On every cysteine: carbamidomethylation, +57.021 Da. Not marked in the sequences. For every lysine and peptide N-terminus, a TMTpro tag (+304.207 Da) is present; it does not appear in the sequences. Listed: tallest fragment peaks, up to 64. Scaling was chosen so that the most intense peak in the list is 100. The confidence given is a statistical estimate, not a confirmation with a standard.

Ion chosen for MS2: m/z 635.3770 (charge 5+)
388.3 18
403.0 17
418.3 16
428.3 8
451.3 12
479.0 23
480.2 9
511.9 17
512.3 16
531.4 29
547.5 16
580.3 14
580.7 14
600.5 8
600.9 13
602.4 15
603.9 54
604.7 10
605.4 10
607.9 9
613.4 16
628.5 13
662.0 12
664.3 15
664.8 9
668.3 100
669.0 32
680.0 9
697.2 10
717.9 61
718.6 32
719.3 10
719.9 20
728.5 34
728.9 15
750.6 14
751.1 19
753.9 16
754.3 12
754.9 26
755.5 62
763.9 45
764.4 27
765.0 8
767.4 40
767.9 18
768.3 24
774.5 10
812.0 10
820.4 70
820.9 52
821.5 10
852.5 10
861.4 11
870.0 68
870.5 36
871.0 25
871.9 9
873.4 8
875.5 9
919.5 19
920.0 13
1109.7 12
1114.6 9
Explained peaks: 428.3 y4, 728.5 y10(2+), 763.9 y11(2+), 820.4 y12(2+), 870.0 y13(2+), 418.3 b1, 531.4 b2, 602.4 b3, 774.5 b5, 603.9 b6(2+), 668.3 b7(2+), 717.9 b8(2+), 767.4 b9(2+), 919.5 y14(2+) or y20(3+)
Assignment: IIAGDKEVVIAQNDKHTGPVR
Certainty: 0.99
Other candidates: none found
Chemical formula: C122[13C]21H241N33[15N]6O40
Calculated monoisotopic mass: 3171.8550 Da
Precursor mass error: -2.0 ppm
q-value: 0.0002
Protein match: Protein transport protein Sec31A (SEC31A, O94979)
Position in protein: 106-126
Species: Homo sapiens

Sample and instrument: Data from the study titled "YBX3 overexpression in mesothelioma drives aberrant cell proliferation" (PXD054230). Origin (species): Homo sapiens. The study examines changes in RNA-binding proteins in malignant pleural mesothelioma using orthogonal organic phase separation (OOPS). Interfaces (RNA-bound proteins) and inputs (total proteome) of three patient-derived mesothelioma cell lines and healthy primary control cells grown under standard conditions were TMT-multiplexed and analysed, with each deposited result covering all cell lines. Experimental condition: material: cultured cells; mixed conditions: mesothelioma patient-derived cell lines 7T, 8T, 13T and healthy primary control cells. The digesting enzyme was trypsin. Instrument and fragmentation method: Orbitrap Fusion Lumos, CID. Fragment tolerance: 0.5 m/z.